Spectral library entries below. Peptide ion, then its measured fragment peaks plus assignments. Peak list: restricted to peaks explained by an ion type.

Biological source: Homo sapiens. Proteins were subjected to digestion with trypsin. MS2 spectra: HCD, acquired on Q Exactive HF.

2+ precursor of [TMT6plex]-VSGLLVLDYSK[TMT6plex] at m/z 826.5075
136.076, 3 [imm Y]
185.165, 2 [int LV-CO]
213.160, 2 [int LV]
230.170, 100 [cleaved tag]
258.145, 8 [int SGL]
284.197, 2 [int GLL]
301.243, 24 [a1]
329.238, 24 [b1]
371.229, 5 [int SGLL]
376.275, 20 [y1]
388.276, 2 [a2]
416.270, 13 [b2]
445.297, 4 [a3]
455.281, 3 [b3-H2O]
463.308, 17 [y2]
473.292, 32 [b3]
558.382, 24 [a4]
586.377, 52 [b4]
608.362, 2 [y3-H2O]
626.371, 42 [y3]
671.465, 8 [a5]
699.460, 48 [b5]
741.398, 15 [y4]
770.534, 4 [a6]
798.529, 25 [b6]
854.482, 18 [y5]
911.612, 6 [b7]
953.551, 10 [y6]
1026.640, 23 [b8]
1066.635, 7 [y7]
1161.708, 1 [y8-H2O]
1189.707, 2 [b9]
1236.745, 2 [y9]
1323.775, 6 [y10]
Reliability: 0.99

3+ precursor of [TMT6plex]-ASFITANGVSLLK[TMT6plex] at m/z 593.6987
120.081, 15 [imm F]
144.077, 5 [int NG-CO]
145.097, 8 [int TA-CO]
155.082, 6 [int TA-H2O]
172.072, 14 [int NG]
173.092, 9 [int TA]
173.129, 18 [int SL-CO]
186.088, 7 [int AN]
187.144, 5 [int IT-CO]
197.128, 6 [int IT-H2O]
201.123, 6 [int SL]
215.139, 6 [int IT]
230.170, 59 [cleaved tag]
243.109, 10 [int ANG]
273.212, 5 [a1]
301.207, 13 [b1]
344.156, 6 [int TANG]
376.276, 94 [y1]
388.239, 33 [b2]
489.360, 96 [y2]
507.313, 24 [a3]
517.298, 7 [b3-H2O]
535.308, 100 [b3]
602.444, 21 [y3]
620.398, 18 [a4]
648.392, 85 [b4]
689.476, 72 [y4]
731.429, 40 [b5-H2O]
749.440, 51 [b5]
802.466, 11 [b6-H2O]
820.477, 27 [b6]
845.565, 6 [y6]
934.520, 16 [b7]
973.531, 5 [b8-H2O]
991.541, 21 [b8]
Reliability: 0.99

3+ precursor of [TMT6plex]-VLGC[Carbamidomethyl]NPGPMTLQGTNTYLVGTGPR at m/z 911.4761
136.076, 5 [imm Y]
155.082, 11 [int PG]
175.119, 5 [y1]
187.144, 7 [int TL-CO]
198.087, 3 [int TN-H2O]
201.106, 10 [int PM-CO]
215.139, 3 [int TL]
216.098, 4 [int TN]
229.101, 10 [int PM]
230.170, 17 [cleaved tag]
233.096, 3 [int MT]
252.134, 7 [int PGP]
255.145, 8 [y2-NH3]
272.172, 4 [y2]
286.122, 3 [int GPM]
301.244, 11 [a1]
312.138, 29 [int PMT-H2O]
312.167, 8 [y3-NH3]
329.193, 7 [y3]
329.239, 29 [b1]
330.148, 8 [int PMT]
383.176, 4 [int PGPM]
430.241, 4 [y4]
442.323, 21 [b2]
470.236, 4 [y5-NH3]
487.263, 27 [y5]
499.344, 18 [b3]
586.331, 13 [y6]
631.380, 16 [a4]
659.375, 30 [b4]
699.415, 14 [y7]
745.423, 21 [a5]
773.418, 100 [b5]
862.478, 14 [y8]
870.471, 7 [b6]
927.492, 53 [b7]
963.527, 9 [y9]
1077.569, 10 [y10]
1155.586, 4 [b9]
1178.617, 7 [y11]
1217.628, 6 [y12-H2O]
1235.638, 26 [y12]
1256.634, 3 [b10]
1345.686, 4 [y13-H2O]
1346.675, 8 [y13-NH3]
1363.698, 13 [y13]
1476.782, 4 [y14]
Reliability: 0.99

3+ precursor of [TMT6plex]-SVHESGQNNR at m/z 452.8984
110.072, 100 [imm H]
112.087, 3 [imm R-NH3]
158.093, 6 [y1-NH3]
175.119, 11 [y1]
186.087, 1 [int GQ]
230.170, 8 [cleaved tag]
255.109, 2 [int SGQ-H2O]
267.109, 1 [int HE]
272.135, 3 [y2-NH3]
273.119, 1 [int SGQ]
277.168, 8 [b3²⁺]
289.162, 1 [y2]
289.207, 5 [a1]
317.202, 34 [b1]
341.690, 3 [b4²⁺]
376.201, 1 [b5-H2O²⁺]
385.206, 2 [b5²⁺]
386.178, 3 [y3-NH3]
388.276, 18 [a2]
398.260, 5 [b2-H2O]
403.206, 3 [y3]
416.271, 49 [b2]
514.237, 3 [y4-NH3]
525.335, 4 [a3]
531.263, 2 [y4]
553.330, 8 [b3]
571.259, 1 [y5-NH3]
588.285, 9 [y5]
657.307, 1 [y6-H2O]
658.289, 2 [y6-NH3]
675.317, 16 [y6]
786.350, 2 [y7-H2O]
787.335, 2 [y7-NH3]
804.359, 8 [y7]
Reliability: 0.99

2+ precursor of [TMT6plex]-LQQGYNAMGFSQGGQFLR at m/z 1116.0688
120.081, 11 [imm F]
136.076, 7 [imm Y]
158.092, 7 [y1-NH3]
175.119, 24 [y1]
186.087, 7 [int QG]
216.098, 3 [int SQ]
230.170, 100 [cleaved tag]
233.165, 4 [int FL-CO]
243.109, 5 [int QGG]
261.160, 3 [int FL]
271.176, 4 [y2-NH3]
288.203, 4 [y2]
315.259, 31 [a1]
343.254, 42 [b1]
390.177, 3 [int GGQF]
418.245, 5 [y3-NH3]
435.271, 3 [y3]
443.318, 10 [a2]
471.313, 32 [b2]
571.377, 11 [a3]
599.371, 15 [b3]
620.351, 3 [y5]
656.393, 15 [b4]
677.373, 7 [y6]
791.461, 12 [a5]
805.431, 3 [y7]
819.456, 8 [b5]
892.464, 5 [y8]
933.499, 20 [b6]
1004.536, 13 [b7]
1096.554, 10 [y10]
1135.576, 6 [b8]
1192.600, 6 [b9]
1227.593, 7 [y11]
1298.631, 5 [y12]
1299.633, 5 [y12 isotope]
1395.649, 3 [y13-NH3]
1412.674, 5 [y13]
1632.756, 5 [y15]
1633.763, 7 [y15 isotope]
1743.796, 3 [y16-NH3]
1760.820, 3 [y16]
1888.877, 3 [y17]
1889.880, 5 [y17 isotope]
Reliability: 0.99

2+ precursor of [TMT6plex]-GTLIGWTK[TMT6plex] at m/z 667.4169
159.092, 8 [imm W]
215.140, 2 [int TL]
230.171, 100 [cleaved tag]
259.197, 5 [a1]
287.192, 14 [b1]
360.244, 20 [a2]
370.230, 3 [b2-H2O]
376.276, 33 [y1]
388.240, 44 [b2]
473.329, 29 [a3]
477.324, 26 [y2]
483.313, 4 [b3-H2O]
501.324, 53 [b3]
586.413, 13 [a4]
614.408, 29 [b4]
658.415, 3 [precursor-H2O²⁺]
663.404, 11 [y3]
671.429, 25 [b5]
720.424, 42 [y4]
829.514, 16 [a6]
833.508, 16 [y5]
857.508, 11 [b6]
946.593, 6 [y6]
958.565, 4 [b7]
1047.649, 2 [y7]
Reliability: 0.99